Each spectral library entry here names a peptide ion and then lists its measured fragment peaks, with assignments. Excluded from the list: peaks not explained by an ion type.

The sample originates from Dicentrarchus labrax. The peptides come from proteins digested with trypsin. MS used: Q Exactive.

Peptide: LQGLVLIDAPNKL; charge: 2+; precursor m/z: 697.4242
m/z=212.103, relInt=26, assignment=internal-PN / m/z=225.123, relInt=35, assignment=b2-NH3 / m/z=242.150, relInt=68, assignment=b2 / m/z=260.197, relInt=18, assignment=y2 / m/z=270.181, relInt=25, assignment=internal-GLV / m/z=299.172, relInt=100, assignment=b3 / m/z=340.198, relInt=59, assignment=internal-PNK / m/z=383.265, relInt=19, assignment=internal-GLVL / m/z=384.261, relInt=26, assignment=a4 / m/z=398.240, relInt=15, assignment=internal-QGLV
m/z=411.234, relInt=13, assignment=internal-APNK / m/z=412.256, relInt=13, assignment=b4 / m/z=454.266, relInt=15, assignment=y4-NH3 / m/z=471.293, relInt=90, assignment=y4 / m/z=542.330, relInt=59, assignment=y5 / m/z=657.357, relInt=36, assignment=y6 / m/z=770.440, relInt=29, assignment=y7 / m/z=883.524, relInt=50, assignment=y8 / m/z=982.594, relInt=36, assignment=y9 / m/z=1152.699, relInt=47, assignment=y11
How sure: almost certain, 99%

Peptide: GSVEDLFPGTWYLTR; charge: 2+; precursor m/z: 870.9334
m/z=120.081, relInt=15, assignment=imm(F) / m/z=136.076, relInt=6, assignment=imm(Y) / m/z=159.092, relInt=4, assignment=imm(W) / m/z=175.119, relInt=5, assignment=y1 / m/z=201.124, relInt=3, assignment=internal-VE-CO / m/z=226.119, relInt=10, assignment=b3-H2O / m/z=229.119, relInt=6, assignment=internal-VE / m/z=245.077, relInt=4, assignment=internal-ED / m/z=344.145, relInt=5, assignment=internal-VED / m/z=355.161, relInt=3, assignment=b4-H2O
m/z=358.160, relInt=3, assignment=internal-EDL / m/z=373.170, relInt=3, assignment=b4 / m/z=470.189, relInt=4, assignment=b5-H2O / m/z=552.316, relInt=3, assignment=y4 / m/z=583.272, relInt=3, assignment=b6-H2O / m/z=601.286, relInt=3, assignment=b6 / m/z=738.394, relInt=3, assignment=y5 / m/z=896.463, relInt=5, assignment=y7 / m/z=976.496, relInt=4, assignment=y8-NH3 / m/z=993.516, relInt=100, assignment=y8
m/z=1140.585, relInt=29, assignment=y9 / m/z=1253.669, relInt=6, assignment=y10 / m/z=1368.697, relInt=6, assignment=y11
How sure: almost certain, 99%

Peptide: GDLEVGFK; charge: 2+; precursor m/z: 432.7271
m/z=72.081, relInt=11, assignment=imm(V) / m/z=84.045, relInt=5, assignment=imm(E-H2O) / m/z=84.081, relInt=11, assignment=imm(K-NH3) / m/z=86.097, relInt=100, assignment=imm(L/I) / m/z=88.040, relInt=4, assignment=imm(D) / m/z=102.055, relInt=4, assignment=imm(E) / m/z=120.081, relInt=23, assignment=imm(F) / m/z=129.102, relInt=20, assignment=y1-H2O / m/z=130.086, relInt=11, assignment=y1-NH3 / m/z=145.061, relInt=12, assignment=a2
m/z=147.113, relInt=19, assignment=y1 / m/z=173.055, relInt=13, assignment=b2 / m/z=201.123, relInt=14, assignment=internal-DL-CO / m/z=215.139, relInt=7, assignment=internal-LE-CO / m/z=229.118, relInt=5, assignment=internal-DL / m/z=243.134, relInt=11, assignment=internal-LE / m/z=258.144, relInt=3, assignment=a3 / m/z=286.139, relInt=6, assignment=b3 / m/z=294.180, relInt=10, assignment=y2 / m/z=351.202, relInt=23, assignment=y3
m/z=450.270, relInt=32, assignment=y4 / m/z=561.302, relInt=6, assignment=y5-H2O / m/z=579.313, relInt=17, assignment=y5 / m/z=692.401, relInt=8, assignment=y6
How sure: almost certain, 99%

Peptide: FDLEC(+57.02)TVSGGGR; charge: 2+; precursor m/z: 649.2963
m/z=120.081, relInt=96, assignment=imm(F) / m/z=133.043, relInt=17, assignment=imm(C(cam)) / m/z=158.092, relInt=11, assignment=y1-NH3 / m/z=175.119, relInt=27, assignment=y1 / m/z=201.123, relInt=20, assignment=internal-TV / m/z=215.139, relInt=20, assignment=internal-LE-CO / m/z=229.118, relInt=12, assignment=internal-DL / m/z=235.107, relInt=26, assignment=a2 / m/z=243.134, relInt=25, assignment=internal-LE / m/z=263.102, relInt=64, assignment=b2
m/z=346.182, relInt=25, assignment=y4 / m/z=376.186, relInt=24, assignment=b3 / m/z=403.165, relInt=8, assignment=internal-LEC(+57.02) / m/z=433.215, relInt=92, assignment=y5 / m/z=532.283, relInt=52, assignment=y6 / m/z=633.331, relInt=52, assignment=y7 / m/z=793.361, relInt=100, assignment=y8 / m/z=904.392, relInt=13, assignment=y9-H2O / m/z=922.405, relInt=54, assignment=y9 / m/z=1035.483, relInt=19, assignment=y10
How sure: almost certain, 99%